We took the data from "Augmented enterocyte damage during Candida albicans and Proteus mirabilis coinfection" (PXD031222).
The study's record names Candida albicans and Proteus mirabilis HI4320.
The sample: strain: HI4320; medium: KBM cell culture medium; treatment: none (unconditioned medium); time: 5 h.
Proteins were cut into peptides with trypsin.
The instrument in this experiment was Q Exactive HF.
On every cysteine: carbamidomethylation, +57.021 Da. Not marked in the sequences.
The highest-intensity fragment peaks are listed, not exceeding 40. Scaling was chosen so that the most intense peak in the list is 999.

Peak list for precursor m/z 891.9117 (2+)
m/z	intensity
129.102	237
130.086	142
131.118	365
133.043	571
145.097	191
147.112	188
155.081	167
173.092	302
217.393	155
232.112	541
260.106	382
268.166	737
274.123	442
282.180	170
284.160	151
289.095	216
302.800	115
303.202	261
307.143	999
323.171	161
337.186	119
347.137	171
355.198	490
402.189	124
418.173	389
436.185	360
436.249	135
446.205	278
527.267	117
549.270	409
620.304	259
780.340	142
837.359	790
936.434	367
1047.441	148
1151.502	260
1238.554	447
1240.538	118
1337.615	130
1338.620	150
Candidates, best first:
1. ATLCVSSQVGCALECK - 99%
Mods: only the fixed ones
Elemental formula: C71H123N21O26S3
Share of listed intensity explained: 77%
Stretches of unproven order: A1-T2, L3-C4, S6-Q8
Assigned peaks:
m/z 147.11: y(1)
m/z 307.14: y(2)
m/z 436.19: y(3)
m/z 549.27: y(4)
m/z 620.30: y(5)
m/z 780.34: y(6)
m/z 837.36: y(7)
m/z 936.43: y(8)
m/z 1238.55: y(11)
m/z 1337.62: y(12)
m/z 173.09: b(2)
m/z 446.21: b(4)
m/z 129.10: y(1)-H2O
m/z 130.09: y(1)-NH3
m/z 418.17: y(3)-H2O
m/z 155.08: b(2)-H2O
m/z 268.17: b(3)-H2O
m/z 527.27: b(5)-H2O
m/z 145.10: a(2)
m/z 232.11: int(CV-CO)
m/z 260.11: int(CV)
m/z 274.12: int(LC)
m/z 289.10: int(GCA)
m/z 347.14: int(CVS)
m/z 133.04: Imm-C(cam)
m/z 1338.62: y(12) M+1